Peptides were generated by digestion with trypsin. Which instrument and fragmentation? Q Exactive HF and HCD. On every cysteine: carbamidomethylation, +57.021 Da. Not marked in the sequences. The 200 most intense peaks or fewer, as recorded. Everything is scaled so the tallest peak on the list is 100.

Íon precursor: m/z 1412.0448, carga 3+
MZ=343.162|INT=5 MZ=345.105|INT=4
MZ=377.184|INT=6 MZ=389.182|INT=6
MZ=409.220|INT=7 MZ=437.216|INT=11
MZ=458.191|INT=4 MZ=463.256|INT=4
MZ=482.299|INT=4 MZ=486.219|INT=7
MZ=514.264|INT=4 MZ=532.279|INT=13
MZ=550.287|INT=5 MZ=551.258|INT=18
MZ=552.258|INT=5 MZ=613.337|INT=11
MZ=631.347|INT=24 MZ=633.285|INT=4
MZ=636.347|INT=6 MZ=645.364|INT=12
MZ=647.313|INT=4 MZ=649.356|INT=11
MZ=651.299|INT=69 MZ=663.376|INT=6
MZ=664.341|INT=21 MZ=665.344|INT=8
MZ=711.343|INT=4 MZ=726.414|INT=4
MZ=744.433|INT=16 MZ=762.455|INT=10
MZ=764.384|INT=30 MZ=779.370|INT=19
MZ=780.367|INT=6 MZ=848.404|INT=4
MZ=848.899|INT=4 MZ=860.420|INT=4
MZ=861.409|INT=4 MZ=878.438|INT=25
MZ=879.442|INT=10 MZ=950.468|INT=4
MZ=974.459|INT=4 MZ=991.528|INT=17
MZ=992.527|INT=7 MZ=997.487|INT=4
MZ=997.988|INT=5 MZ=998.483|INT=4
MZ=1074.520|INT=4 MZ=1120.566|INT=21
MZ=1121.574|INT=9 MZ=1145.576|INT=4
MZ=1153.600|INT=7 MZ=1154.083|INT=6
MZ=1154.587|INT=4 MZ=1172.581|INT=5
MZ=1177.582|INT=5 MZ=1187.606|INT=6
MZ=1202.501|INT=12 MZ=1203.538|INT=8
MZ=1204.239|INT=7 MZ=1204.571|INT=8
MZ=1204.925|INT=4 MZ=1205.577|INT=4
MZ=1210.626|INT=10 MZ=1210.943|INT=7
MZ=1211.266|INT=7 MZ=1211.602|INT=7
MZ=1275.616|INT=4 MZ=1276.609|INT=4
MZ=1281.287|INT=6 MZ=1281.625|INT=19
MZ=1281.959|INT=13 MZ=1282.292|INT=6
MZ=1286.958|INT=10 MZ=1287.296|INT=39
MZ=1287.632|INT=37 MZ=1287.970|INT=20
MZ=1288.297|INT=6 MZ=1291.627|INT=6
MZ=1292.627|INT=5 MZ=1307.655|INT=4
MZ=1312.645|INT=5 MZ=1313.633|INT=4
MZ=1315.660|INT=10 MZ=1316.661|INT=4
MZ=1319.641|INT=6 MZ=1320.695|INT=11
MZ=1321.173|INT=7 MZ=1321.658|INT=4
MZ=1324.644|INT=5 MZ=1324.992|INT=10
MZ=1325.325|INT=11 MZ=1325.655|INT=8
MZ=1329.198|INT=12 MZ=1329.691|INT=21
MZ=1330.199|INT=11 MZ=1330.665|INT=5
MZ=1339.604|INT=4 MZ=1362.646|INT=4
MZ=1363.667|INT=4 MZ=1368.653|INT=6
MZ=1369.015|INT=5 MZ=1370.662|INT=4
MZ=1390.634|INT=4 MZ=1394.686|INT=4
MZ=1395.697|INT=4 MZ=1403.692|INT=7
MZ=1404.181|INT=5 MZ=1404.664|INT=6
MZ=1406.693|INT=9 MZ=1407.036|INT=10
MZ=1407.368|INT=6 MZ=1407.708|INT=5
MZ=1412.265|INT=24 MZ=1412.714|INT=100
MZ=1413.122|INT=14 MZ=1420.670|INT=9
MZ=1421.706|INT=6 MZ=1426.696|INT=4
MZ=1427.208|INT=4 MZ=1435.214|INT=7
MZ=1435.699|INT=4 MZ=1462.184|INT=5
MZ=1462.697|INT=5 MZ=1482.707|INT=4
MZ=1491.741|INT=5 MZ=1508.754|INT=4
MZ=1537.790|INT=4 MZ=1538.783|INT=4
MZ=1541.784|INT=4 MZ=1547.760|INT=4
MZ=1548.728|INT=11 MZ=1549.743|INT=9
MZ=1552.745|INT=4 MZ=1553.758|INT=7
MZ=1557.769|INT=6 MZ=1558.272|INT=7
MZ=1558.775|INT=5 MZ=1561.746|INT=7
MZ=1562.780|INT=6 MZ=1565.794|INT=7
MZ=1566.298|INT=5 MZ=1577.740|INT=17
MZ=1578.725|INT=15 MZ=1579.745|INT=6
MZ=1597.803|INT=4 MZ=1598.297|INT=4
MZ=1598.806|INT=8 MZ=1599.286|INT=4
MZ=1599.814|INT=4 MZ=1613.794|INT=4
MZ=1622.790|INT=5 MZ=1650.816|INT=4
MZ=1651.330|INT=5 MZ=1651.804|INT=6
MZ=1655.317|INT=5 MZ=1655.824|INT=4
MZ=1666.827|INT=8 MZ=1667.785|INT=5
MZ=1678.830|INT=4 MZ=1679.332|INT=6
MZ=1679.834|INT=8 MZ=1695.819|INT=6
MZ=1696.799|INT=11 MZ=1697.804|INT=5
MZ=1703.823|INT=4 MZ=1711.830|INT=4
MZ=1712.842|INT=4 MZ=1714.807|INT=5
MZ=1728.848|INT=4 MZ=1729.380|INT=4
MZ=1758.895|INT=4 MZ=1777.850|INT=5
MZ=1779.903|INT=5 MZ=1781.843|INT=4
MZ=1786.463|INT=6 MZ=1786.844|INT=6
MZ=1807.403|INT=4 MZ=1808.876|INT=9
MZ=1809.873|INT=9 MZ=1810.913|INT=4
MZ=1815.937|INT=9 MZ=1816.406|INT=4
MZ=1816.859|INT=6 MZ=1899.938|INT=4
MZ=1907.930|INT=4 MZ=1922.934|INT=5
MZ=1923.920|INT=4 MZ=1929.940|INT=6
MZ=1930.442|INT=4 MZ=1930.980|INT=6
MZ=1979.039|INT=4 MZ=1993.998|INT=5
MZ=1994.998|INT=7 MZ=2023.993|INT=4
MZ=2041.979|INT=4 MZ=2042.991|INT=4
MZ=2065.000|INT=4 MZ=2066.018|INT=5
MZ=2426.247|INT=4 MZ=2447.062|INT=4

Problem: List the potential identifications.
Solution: LGEHNIDVLEGNEQFINAAKIITHPNFNGNTLDNDIML [99%]

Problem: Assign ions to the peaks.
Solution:
mz,ion
1577.740,y14
1714.807,y15
2041.979,y18
2426.247,y22
1557.769,y28++
1678.830,y30++
437.216,b4
551.258,b5
664.341,b6
779.370,b7
878.438,b8
991.528,b9
1120.566,b10
1177.582,b11
1291.627,b12
1420.670,b13
1548.728,b14
1695.819,b15
848.404,b15++
1808.876,b16
1922.934,b17
1993.998,b18
997.487,b18++
2065.000,b19
1153.600,b21++
1329.198,b24++
1650.816,b30++
1929.940,b35++
1696.799,y15-H2O
2023.993,y18-H2O
1613.794,y29-NH3++
647.313,b6-NH3
860.420,b8-H2O
861.409,b8-NH3
1320.695,b24-NH3++
409.220,a4
636.347,a6
343.162,int NID
345.105,int DND
458.191,int LDND
552.258,b5 M+1
665.344,b6 M+1
780.367,b7 M+1
848.899,b15++ M+1
879.442,b8 M+1
992.527,b9 M+1
997.988,b18++ M+1
998.483,b18++ M+2
1121.574,b10 M+1
1292.627,b12 M+1
1329.691,b24++ M+1
1330.199,b24++ M+2
1549.743,b14 M+1
1558.272,y28++ M+1
1558.775,y28++ M+2
1651.330,b30++ M+1
1679.332,y30++ M+1
1679.834,y30++ M+2
1697.804,y15-H2O M+1
1809.873,b16 M+1
1930.442,b35++ M+1
1994.998,b18 M+1
2042.991,y18 M+1
2066.018,b19 M+1